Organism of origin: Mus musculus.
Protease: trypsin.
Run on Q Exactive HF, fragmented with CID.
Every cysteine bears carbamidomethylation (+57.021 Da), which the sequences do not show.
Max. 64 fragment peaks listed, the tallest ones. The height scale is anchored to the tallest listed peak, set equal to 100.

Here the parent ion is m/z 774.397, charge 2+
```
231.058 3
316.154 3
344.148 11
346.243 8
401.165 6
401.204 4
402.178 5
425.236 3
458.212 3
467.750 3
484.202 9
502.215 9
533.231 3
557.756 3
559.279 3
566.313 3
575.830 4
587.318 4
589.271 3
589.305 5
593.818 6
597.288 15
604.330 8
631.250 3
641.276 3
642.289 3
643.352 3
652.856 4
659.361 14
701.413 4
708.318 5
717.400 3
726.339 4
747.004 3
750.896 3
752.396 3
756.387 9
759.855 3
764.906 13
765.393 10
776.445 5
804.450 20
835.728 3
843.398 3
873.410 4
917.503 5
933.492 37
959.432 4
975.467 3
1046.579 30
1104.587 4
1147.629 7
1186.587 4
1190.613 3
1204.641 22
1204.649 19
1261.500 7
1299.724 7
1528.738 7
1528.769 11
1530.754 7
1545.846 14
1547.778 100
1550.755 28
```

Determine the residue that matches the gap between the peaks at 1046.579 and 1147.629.
The distance between the peaks is 101.050, which fits the residue mass of threonine (T), 101.048.

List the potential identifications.
DDLGTIESLEEAKK - 99%

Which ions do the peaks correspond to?
  1547.778 prec+
  933.492 y8+
  1046.579 y9+
  1204.641 y11+
  804.450 y7+
  597.288 b6-H2O+
  659.361 y12++
  344.148 b3+
  765.393 prec-H2O++
  502.215 b5+
  484.202 b5-H2O+
  604.330 y5+
  346.243 y3+
  1299.724 y12-H2O+
  1147.629 y10+
  401.165 b4+
  593.818 y11-H2O++
  401.204 internal-GTIE
  726.339 b7-H2O+
  316.154 a3+
  231.058 b2+

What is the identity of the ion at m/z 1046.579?
The ion y9+ gives the peak at m/z 1046.579; it corresponds to the last 9 residues (IESLEEAKK), charge 1+.